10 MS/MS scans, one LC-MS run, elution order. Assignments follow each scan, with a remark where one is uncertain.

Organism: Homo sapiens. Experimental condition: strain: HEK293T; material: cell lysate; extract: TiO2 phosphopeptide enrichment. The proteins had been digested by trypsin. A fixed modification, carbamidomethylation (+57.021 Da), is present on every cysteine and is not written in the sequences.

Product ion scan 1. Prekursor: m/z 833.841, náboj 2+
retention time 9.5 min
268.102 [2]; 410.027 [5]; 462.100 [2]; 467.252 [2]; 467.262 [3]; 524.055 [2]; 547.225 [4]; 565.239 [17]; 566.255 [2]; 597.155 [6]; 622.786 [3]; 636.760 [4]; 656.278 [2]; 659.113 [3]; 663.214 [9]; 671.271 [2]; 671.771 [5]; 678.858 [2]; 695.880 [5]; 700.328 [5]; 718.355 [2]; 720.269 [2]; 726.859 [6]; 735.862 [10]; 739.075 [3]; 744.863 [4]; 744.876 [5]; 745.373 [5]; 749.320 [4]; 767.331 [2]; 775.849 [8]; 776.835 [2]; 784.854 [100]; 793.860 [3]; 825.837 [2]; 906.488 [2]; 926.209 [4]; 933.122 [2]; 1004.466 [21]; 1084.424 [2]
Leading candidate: VKS[Phospho]ST[Phospho]PPRQS[Phospho]PSR, probability 40%; else VKS[Phospho]ST[Phospho]PPRQSPS[Phospho]R, probability 10%; else VKS[Phospho]S[Phospho]TPPRQS[Phospho]PSR, probability 5%
These differ only in where the modification sits.
Identified fragments for the leading candidate: y8 = 1004.47, y10²⁺ = 636.76, y11²⁺ = 720.27, b5 = 663.21, y8-H3PO4 = 906.49, y11-H3PO4²⁺ = 671.27, b5-H3PO4 = 565.24, prec-H3PO4²⁺ = 784.85

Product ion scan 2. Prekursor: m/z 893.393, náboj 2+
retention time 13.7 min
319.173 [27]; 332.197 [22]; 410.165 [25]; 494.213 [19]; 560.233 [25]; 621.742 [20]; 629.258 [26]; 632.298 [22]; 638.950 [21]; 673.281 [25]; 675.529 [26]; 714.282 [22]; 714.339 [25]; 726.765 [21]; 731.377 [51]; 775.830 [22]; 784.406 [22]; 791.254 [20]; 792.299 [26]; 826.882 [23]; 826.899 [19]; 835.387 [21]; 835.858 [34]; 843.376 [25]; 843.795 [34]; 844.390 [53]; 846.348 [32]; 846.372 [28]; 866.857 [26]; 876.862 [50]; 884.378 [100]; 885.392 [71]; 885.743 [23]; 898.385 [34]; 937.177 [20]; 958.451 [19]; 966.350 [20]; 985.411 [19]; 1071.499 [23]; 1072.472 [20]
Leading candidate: QIAESANSSS[Phospho]PQSSAGGK, probability 65%
Identified fragments: y4 = 332.20, y8 = 731.38, y9 = 898.39, y10 = 985.41, y13²⁺ = 629.26

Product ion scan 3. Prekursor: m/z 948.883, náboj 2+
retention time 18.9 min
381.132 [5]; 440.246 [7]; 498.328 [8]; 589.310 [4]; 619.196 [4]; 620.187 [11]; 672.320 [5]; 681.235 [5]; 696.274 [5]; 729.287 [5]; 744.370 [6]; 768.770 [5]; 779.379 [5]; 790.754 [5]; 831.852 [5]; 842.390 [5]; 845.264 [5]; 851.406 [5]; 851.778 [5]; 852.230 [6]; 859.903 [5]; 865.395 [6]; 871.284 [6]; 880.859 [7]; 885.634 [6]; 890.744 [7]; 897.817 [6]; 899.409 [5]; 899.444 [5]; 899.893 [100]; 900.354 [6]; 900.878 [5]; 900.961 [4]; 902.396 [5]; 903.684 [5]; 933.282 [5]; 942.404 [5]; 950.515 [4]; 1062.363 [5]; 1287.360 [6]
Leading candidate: ELVSSSSSGSDSDS[Phospho]EVDK isolated at M+2, probability 15%; else ELVSSSSSGSDS[Phospho]DSEVDK isolated at M+2, probability 15%; else ELVSSSSSGS[Phospho]DSDSEVDK isolated at M+2, probability 10%; else ELVSSSSS[Phospho]GSDSDSEVDK isolated at M+2, probability 5%
These differ only in where the modification sits.
Identified fragments for the leading candidate: y13-H2O²⁺ = 681.24, y15-NH3²⁺ = 768.77, b7-H2O = 672.32

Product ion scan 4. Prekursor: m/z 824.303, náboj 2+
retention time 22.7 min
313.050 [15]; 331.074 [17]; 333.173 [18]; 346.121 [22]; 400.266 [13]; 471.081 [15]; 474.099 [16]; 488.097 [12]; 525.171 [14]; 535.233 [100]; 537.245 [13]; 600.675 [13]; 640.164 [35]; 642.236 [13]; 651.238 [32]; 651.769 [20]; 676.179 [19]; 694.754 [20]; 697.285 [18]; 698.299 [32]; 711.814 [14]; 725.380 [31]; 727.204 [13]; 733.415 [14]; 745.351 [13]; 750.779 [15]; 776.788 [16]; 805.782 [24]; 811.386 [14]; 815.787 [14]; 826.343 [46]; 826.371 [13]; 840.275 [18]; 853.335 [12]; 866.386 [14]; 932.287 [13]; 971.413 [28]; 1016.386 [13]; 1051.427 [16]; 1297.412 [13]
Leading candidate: EESSY[Phospho]CLYDSADK isolated at M+1, probability 45%; else EESS[Phospho]YCLYDSADK isolated at M+1, probability 30%; else EES[Phospho]SYCLYDSADK isolated at M+1, probability 5%
These differ only in where the modification sits.
Identified fragments for the leading candidate: y3 = 333.17, y5 = 535.23, y6 = 698.30, y7 = 811.39, y8 = 971.41, y10²⁺ = 651.24, y11²⁺ = 694.75, b3 = 346.12, b5 = 676.18, y10-H2O²⁺ = 642.24, y12-NH3²⁺ = 750.78

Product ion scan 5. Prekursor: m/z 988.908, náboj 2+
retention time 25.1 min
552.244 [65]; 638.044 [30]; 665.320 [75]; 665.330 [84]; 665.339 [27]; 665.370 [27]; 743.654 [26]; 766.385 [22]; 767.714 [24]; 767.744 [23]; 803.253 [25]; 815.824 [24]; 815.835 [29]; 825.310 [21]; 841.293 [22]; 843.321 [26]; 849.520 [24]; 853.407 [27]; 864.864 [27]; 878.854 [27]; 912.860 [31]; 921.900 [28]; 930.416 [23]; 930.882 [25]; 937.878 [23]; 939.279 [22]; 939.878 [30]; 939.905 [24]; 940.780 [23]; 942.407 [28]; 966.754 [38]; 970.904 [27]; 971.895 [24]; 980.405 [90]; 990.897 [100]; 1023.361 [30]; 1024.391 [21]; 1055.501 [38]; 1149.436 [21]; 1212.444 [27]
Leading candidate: HGDEIITSTTSNY[Phospho]ETQT, probability 40%; else HGDEIITSTTS[Phospho]NYETQT, probability 30%; else HGDEIITSTTSNYET[Phospho]QT, probability 10%
These differ only in where the modification sits.
Identified fragments for the leading candidate: y8 = 1023.36, b5 = 552.24, b6 = 665.33, b7 = 766.39, b8 = 853.41, b10 = 1055.50, prec-H3PO4²⁺ = 939.91, prec-NH3²⁺ = 980.41

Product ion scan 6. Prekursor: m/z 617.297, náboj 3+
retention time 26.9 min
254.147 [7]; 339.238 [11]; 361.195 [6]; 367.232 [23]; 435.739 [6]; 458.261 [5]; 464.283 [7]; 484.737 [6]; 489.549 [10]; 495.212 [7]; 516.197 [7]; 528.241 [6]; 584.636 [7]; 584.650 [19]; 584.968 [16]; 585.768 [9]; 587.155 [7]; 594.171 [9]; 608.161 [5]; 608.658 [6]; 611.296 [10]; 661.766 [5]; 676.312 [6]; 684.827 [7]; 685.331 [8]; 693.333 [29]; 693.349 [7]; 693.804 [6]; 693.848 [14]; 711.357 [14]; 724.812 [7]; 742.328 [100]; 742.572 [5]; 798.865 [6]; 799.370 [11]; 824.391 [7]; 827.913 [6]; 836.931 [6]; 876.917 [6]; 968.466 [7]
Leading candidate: PGVIPSESN[Deamidated]GLSRGS[Phospho]PSK, probability 40%
Identified fragments: y9 = 968.47, y9²⁺ = 484.74, y11²⁺ = 585.77, y13²⁺ = 693.80, y14²⁺ = 742.33, y15²⁺ = 798.87, y17²⁺ = 876.92, b3 = 254.15, b4 = 367.23, b5 = 464.28, y9-H3PO4²⁺ = 435.74, y14-H3PO4²⁺ = 693.33, y17-H3PO4²⁺ = 827.91, b15-H3PO4²⁺ = 711.36, a4 = 339.24, prec-H3PO4³⁺ = 584.64, prec-H2O³⁺ = 611.30, int(PSESN[Deamidated]) = 516.20

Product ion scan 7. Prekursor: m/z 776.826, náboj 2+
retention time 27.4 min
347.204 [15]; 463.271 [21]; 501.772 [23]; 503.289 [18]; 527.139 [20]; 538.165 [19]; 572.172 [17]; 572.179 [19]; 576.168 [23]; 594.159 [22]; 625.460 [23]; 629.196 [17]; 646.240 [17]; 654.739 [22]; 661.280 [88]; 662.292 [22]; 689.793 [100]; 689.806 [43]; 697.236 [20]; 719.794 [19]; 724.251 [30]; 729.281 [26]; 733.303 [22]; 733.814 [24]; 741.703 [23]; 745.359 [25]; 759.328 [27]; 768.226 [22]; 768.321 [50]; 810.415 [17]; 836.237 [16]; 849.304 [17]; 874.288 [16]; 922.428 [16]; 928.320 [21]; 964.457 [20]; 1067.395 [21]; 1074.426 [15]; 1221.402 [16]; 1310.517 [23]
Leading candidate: SSGPY[Phospho]GGGGQYFAKP, probability 99%
Identified fragments: y7 = 810.42, y12²⁺ = 661.28, y13²⁺ = 689.79, y14²⁺ = 733.30, b5 = 572.17, b6 = 629.20, b10 = 928.32, y10-NH3 = 964.46, b12-NH3 = 1221.40, prec-NH3²⁺ = 768.32, int(FAK) = 347.20

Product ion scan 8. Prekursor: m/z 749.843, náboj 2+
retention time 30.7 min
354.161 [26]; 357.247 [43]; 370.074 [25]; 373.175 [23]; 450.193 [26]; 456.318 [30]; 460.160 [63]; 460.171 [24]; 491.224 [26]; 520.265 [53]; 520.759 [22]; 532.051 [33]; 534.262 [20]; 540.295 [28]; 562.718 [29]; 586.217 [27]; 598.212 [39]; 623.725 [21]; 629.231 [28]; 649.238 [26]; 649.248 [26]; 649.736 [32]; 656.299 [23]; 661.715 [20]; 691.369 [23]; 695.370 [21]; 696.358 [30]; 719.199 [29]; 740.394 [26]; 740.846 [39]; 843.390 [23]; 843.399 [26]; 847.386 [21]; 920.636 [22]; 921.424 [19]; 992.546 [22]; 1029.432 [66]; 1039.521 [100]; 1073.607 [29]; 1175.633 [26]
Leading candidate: AGDDTPVGY[Phospho]SVPIK, probability 50%; else AGDDTPVGYS[Phospho]VPIK, probability 10%
These differ only in where the modification sits.
Identified fragments for the leading candidate: y3 = 357.25, y4 = 456.32, y7 = 843.40, y9 = 1039.52, y9²⁺ = 520.27, b5 = 460.17, b7 = 656.30, prec-H2O²⁺ = 740.85

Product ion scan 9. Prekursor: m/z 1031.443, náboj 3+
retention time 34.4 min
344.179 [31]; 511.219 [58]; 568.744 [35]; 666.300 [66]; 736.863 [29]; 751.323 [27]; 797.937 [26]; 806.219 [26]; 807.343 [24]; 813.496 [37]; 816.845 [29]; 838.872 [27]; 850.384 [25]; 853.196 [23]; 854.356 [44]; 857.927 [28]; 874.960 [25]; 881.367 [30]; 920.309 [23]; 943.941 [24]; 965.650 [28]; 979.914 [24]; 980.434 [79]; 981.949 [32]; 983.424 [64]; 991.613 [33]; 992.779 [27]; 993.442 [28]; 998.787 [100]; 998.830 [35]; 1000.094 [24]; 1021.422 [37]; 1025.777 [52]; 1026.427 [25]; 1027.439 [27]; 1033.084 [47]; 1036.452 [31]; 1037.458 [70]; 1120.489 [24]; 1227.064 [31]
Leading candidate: not identified

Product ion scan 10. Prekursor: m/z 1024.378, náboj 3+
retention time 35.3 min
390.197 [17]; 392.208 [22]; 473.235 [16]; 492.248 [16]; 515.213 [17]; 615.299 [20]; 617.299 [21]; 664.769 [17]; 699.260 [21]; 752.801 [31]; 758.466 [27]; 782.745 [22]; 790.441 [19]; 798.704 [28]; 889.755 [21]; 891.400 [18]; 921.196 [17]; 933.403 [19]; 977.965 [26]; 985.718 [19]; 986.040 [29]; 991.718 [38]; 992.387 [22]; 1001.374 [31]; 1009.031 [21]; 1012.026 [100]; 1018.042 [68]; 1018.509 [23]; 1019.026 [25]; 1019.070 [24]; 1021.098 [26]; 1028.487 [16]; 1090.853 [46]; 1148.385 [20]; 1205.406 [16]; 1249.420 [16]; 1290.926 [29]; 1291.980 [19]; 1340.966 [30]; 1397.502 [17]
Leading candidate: DPFFGGMTRDEDDDEEEEEEGGS[Phospho]WGR, probability 15%; else EFICNGVDNCHDNNT[Phospho]S[Phospho]DEKNCPDR isolated at M+1, probability 15%
Different peptides fit this precursor.
Identified fragments for the leading candidate: y6 = 699.26, y25³⁺ = 986.04, prec-H3PO4³⁺ = 991.72